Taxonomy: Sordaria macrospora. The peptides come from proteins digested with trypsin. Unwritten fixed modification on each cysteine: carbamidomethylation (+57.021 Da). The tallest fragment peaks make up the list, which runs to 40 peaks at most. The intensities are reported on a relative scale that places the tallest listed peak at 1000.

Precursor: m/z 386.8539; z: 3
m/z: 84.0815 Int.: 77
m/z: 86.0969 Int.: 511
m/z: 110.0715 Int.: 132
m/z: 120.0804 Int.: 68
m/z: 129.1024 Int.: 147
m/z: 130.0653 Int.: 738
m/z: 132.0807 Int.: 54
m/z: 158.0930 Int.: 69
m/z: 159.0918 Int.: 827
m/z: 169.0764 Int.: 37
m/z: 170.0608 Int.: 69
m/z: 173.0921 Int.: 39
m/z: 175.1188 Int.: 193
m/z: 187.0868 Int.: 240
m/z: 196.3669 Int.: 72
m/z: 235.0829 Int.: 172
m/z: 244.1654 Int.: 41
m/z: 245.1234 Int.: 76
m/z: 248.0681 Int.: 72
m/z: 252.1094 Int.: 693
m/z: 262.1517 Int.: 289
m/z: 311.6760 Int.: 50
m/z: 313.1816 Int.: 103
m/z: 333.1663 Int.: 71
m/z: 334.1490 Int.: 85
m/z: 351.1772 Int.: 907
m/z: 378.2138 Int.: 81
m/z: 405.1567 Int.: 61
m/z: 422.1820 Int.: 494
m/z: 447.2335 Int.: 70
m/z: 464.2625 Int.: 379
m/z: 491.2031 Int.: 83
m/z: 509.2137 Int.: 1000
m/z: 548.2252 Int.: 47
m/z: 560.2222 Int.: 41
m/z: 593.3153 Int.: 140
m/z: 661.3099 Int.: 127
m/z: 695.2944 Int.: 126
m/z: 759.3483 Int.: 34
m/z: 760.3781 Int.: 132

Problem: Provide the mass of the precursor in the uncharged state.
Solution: 1157.540 Da [(m/z − 1.00728) × 3].

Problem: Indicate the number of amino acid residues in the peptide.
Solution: Residues: 9.

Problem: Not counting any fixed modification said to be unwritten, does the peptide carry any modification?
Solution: Nope.

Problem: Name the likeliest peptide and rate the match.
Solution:
- NHVLWSCSR [99%]

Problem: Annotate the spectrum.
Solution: 175.1188 -> y1, 262.1517 -> y2, 422.1820 -> y3, 509.2137 -> y4, 695.2944 -> y5, 252.1094 -> b2, 351.1772 -> b3, 464.2625 -> b4, 158.0930 -> y1-17, 245.1234 -> y2-17, 405.1567 -> y3-17, 491.2031 -> y4-18, 235.0829 -> b2-17, 333.1663 -> b3-18, 334.1490 -> b3-17, 447.2335 -> b4-17, 248.0681 -> SC internal, 86.0969 -> L/I immonium, 110.0715 -> H immonium, 159.0918 -> W immonium

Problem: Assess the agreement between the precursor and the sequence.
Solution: theoretical_mz=386.8539; error=-0.1 ppm.

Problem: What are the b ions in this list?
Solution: b2, b3 and b4.

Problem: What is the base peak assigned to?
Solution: At m/z 509.2137 the ion is y4, which denotes the last 4 residues (SCSR), charge 1+.

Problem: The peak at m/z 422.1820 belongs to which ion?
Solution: The signal at m/z 422.1820 is annotated y3: the last 3 residues (CSR), charge 1+.